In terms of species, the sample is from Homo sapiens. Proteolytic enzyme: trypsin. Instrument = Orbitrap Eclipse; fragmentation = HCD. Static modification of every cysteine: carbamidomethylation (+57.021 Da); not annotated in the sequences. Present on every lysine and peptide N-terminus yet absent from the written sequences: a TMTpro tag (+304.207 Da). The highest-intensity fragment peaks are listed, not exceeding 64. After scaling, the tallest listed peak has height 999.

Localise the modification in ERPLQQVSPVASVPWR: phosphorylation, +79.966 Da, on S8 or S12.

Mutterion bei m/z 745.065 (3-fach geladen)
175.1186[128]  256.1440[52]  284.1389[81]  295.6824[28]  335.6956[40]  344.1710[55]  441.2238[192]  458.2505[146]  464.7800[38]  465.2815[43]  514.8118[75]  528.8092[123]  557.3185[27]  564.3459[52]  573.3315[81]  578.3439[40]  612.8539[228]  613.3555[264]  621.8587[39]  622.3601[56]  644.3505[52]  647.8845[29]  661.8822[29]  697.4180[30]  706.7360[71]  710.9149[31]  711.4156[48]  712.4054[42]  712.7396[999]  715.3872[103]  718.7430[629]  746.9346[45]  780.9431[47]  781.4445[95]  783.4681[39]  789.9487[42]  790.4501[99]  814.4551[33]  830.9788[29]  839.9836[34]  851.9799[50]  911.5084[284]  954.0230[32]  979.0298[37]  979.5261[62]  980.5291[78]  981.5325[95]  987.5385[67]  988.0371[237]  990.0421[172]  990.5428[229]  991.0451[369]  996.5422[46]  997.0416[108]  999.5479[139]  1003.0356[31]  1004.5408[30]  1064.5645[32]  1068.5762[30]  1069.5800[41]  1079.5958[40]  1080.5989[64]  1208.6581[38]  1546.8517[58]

Answer: S8 (ERPLQQVS(+79.97)PVASVPWR). On the basis of y(5) at 644.3505, y(6) at 715.3872 and y(8) at 911.5084, the site that fits is S8, not S12.

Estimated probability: 99%
Marked peaks:
911.5084: y(8)
613.3555: b(8)-H3PO4++ 13C
612.8539: b(8)-H3PO4++
441.2238: y(3)-NH3
458.2505: y(3)
175.1186: y(1)
528.8092: b(6)++
715.3872: y(6)
981.5325: y(9)-H3PO4 13C
573.3315: b(2)-NH3
980.5291: y(9)-H3PO4
344.1710: y(2)-NH3
644.3505: y(5)
711.4156: b(10)-H3PO4++ 13C
465.2815: b(5)++ 13C
789.9487: b(12)-H3PO4++
712.4054: parent-H3PO4+++
578.3439: b(7)++
335.6956: b(3)-NH3++
1079.5958: y(10)-H3PO4
783.4681: b(4)-NH3
464.7800: b(5)++
814.4551: y(7)
710.9149: b(10)-H3PO4++
295.6824: b(2)++
557.3185: y(4)